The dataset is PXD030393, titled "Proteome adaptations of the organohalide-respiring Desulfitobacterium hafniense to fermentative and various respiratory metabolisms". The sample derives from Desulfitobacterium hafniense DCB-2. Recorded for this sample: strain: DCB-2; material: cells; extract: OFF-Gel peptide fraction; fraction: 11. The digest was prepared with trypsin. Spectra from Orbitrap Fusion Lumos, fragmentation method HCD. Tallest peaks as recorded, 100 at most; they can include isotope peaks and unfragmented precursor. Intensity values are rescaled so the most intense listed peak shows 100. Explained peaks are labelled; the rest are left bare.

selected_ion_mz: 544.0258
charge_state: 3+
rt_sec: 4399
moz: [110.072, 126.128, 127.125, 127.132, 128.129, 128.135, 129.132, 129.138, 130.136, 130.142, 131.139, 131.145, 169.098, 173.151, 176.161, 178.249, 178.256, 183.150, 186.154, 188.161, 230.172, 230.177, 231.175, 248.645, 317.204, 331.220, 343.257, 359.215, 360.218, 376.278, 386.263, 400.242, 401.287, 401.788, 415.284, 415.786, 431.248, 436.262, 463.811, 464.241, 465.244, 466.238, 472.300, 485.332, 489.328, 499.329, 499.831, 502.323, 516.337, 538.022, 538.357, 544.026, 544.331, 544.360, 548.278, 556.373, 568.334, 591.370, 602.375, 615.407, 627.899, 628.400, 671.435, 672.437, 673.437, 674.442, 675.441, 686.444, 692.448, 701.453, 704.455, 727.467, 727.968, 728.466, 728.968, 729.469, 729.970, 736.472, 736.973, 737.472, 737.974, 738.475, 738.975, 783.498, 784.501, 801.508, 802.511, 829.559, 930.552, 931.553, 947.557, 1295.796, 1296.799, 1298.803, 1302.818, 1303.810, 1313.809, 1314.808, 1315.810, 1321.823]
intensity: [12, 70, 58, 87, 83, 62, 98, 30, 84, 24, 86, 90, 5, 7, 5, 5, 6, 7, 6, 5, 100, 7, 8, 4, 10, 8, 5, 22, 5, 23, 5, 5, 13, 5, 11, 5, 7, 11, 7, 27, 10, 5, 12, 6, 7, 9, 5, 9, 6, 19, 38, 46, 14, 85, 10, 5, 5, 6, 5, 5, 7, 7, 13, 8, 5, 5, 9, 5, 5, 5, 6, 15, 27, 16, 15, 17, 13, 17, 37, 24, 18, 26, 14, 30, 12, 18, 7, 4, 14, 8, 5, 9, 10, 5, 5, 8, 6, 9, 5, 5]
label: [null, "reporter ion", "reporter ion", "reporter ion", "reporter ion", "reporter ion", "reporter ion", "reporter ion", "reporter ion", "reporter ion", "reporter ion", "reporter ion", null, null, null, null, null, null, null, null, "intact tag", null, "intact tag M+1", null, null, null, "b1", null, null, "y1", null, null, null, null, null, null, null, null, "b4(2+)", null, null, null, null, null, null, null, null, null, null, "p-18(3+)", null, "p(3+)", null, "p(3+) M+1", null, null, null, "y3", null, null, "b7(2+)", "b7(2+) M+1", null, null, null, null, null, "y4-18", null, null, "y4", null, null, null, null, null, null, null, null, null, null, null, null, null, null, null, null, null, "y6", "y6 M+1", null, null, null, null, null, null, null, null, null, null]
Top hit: (+229.16)-LK(+229.16)PEISQK(+229.16)
Chance of being right: 0.65
Close rivals: (+229.16)-LK(+229.16)EPISQK(+229.16) (confidence 0.25)
Two adjacent residues could be the other way round.
Measured neutral mass: 1629.056 Da